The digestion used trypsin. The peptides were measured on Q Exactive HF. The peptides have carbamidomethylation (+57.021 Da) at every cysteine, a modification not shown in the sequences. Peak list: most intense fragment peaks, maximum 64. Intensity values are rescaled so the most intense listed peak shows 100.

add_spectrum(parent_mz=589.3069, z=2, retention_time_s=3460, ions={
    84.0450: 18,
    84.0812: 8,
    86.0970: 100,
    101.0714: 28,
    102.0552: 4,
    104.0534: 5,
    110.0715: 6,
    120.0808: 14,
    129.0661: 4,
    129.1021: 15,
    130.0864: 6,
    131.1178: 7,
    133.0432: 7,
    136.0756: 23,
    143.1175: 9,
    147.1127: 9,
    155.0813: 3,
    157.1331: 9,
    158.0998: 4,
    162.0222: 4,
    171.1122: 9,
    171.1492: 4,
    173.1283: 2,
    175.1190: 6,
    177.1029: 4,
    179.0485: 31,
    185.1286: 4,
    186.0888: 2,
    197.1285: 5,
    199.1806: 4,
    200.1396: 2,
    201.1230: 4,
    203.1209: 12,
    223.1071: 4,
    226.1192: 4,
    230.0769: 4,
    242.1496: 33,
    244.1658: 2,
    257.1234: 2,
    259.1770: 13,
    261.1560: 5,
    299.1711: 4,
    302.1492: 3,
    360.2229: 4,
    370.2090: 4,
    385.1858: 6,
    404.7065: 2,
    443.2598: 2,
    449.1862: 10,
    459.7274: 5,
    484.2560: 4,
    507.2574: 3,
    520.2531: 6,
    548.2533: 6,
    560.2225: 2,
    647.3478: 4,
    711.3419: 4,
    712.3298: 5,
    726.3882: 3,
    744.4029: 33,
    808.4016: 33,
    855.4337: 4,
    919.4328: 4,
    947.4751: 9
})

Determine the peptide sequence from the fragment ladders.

Neutral mass 1176.599 Da (precursor m/z 589.3069, 2+).

In the y series, reading runs from the C-terminus and begins at water plus a proton (19.018):
y1 147.1127: +128.0949 = K
y2 261.1560: +114.0433 = N
y3 360.2229: +99.0669 = V
y4 507.2574: +147.0345 = M(+15.99)
y6 711.3419: +204.0845 = a gap that may be F + G (this step gives no order)
y7 808.4016: +97.0597 = P
Subtracting the last y ion from MH+: 369.20 = a gap (residues unknown)

We read the b series from the N-terminus, starting from a proton (1.007):
b? 129.0661: +128.0588 = a gap that may be Q, or A + G (this step gives no order)
b? 242.1496: +113.0835 = L/I
b? 370.2090: +128.0594 = Q

Combined: (128.0588 Da)LQP(204.0845 Da)M(ox)VNK. These steps give only the mass of each gap. Any L could be I.

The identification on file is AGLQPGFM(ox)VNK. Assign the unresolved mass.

AG accounts for the 128.0588 gap (calc. 128.059).
GF accounts for the 204.0845 gap (calc. 204.090).
The whole peptide comes to 1176.596 Da, against 1176.599 measured.

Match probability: 99%
Peak identities:
  147.1127 y1
  261.1560 y2
  360.2229 y3
  507.2574 y4
  711.3419 y6
  808.4016 y7
  404.7065 y7^2
  129.0661 b2
  242.1496 b3
  370.2090 b4
  129.1021 y1-H2O
  130.0864 y1-NH3
  443.2598 y4-CH4SO
  647.3478 y6-CH4SO
  744.4029 y7-CH4SO
  919.4328 y8-NH3
  101.0714 a2
  143.1175 internal-GL-CO
  155.0813 internal-PG
  171.1122 internal-GL
  226.1192 internal-QP
  299.1711 internal-GLQ
  302.1492 internal-PGF
  449.1862 internal-PGFM(ox)
  548.2533 internal-PGFM(ox)V
  84.0450 Q-NH3 immonium
  84.0812 K-NH3 immonium
  86.0970 L/I immonium
  104.0534 M immonium
  120.0808 F immonium